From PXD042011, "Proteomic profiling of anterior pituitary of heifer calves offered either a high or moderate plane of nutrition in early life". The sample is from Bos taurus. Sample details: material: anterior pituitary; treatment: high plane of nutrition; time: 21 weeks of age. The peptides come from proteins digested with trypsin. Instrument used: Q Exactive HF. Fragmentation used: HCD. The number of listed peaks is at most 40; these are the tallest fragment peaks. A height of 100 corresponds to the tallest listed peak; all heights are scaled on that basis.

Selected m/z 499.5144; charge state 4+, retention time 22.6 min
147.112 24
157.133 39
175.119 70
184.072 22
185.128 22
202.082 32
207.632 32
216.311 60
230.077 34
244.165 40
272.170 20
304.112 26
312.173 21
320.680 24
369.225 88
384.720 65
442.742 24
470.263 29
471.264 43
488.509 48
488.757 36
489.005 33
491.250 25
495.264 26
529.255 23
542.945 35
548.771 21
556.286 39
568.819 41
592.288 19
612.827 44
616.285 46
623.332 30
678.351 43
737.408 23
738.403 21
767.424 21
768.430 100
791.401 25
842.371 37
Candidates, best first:
#1 TRRPEMLLRPESC(cam)PPR - 99%
Monoisotopic mass: 1994.0302 Da
Mass error: -0.9 ppm
Bonds covered: 9 of 15
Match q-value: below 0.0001
Organism: Bos taurus
Neutral mass: 1994.028 Da
Stretches of unproven order: T1-R3, P4-E5, L8-E11
Marked peaks: 175.119 y_1, 207.632 b_3^2, 272.170 y_2, 320.680 b_5^2, 369.225 y_3, 442.742 b_7^2, 529.255 y_4, 542.945 b_13^3, 556.286 y_9^2, 568.819 b_9-17^2, 612.827 y_10^2, 616.285 y_5, 623.332 b_5-17, 678.351 y_11^2, 791.401 y_13^2